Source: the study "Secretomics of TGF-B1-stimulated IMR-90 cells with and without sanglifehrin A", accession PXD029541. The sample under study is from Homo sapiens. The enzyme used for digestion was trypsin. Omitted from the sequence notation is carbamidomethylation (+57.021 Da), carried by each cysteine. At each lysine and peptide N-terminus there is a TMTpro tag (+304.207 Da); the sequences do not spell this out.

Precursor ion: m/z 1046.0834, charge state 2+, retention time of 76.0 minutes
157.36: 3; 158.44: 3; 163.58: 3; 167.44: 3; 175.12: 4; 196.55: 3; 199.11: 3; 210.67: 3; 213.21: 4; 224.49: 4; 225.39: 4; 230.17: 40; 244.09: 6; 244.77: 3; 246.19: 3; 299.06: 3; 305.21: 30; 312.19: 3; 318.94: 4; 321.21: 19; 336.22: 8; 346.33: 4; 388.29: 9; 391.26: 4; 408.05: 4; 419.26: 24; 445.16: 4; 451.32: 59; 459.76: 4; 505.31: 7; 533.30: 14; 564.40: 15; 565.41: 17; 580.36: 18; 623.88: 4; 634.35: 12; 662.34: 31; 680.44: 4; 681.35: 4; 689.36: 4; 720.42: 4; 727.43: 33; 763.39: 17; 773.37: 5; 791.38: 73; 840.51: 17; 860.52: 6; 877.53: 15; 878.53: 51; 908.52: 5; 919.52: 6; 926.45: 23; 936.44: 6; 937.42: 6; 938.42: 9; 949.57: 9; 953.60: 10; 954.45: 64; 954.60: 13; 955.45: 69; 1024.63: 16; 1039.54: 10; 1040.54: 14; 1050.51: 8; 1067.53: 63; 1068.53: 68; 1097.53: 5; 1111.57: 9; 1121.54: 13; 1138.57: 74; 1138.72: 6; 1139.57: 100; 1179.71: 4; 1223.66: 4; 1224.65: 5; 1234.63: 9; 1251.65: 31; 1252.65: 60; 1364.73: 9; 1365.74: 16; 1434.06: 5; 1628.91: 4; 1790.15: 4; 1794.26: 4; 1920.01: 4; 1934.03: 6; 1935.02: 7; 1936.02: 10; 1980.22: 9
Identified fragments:
1139.57 b7 iso1
1138.57 b7
791.38 b4
955.45 b5 iso1
1068.53 b6 iso1
954.45 b5
1067.53 b6
451.32 y1
727.43 y3
662.34 b3
1251.65 b8
305.21 intact tag
419.26 b1
926.45 a5
580.36 y2
840.51 y4
763.39 a4
1024.63 y6
533.30 b2
1121.54 b7-NH3
634.35 a3
953.60 y5
1039.54 a6
1234.63 b8-NH3
1364.73 b9
1050.51 b6-NH3
505.31 a2
936.44 b5-H2O
937.42 b5-NH3
244.09 internal NE
1224.65 a8 iso1
773.37 b4-H2O
1223.66 a8
391.26 a1
Potential peptides:
- NNEEYLALIFEK 0.99
PTMs: only the fixed ones
Cleavages seen: 11 of 11
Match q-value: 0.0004
Species: Homo sapiens
Measured neutral mass: 2090.152 Da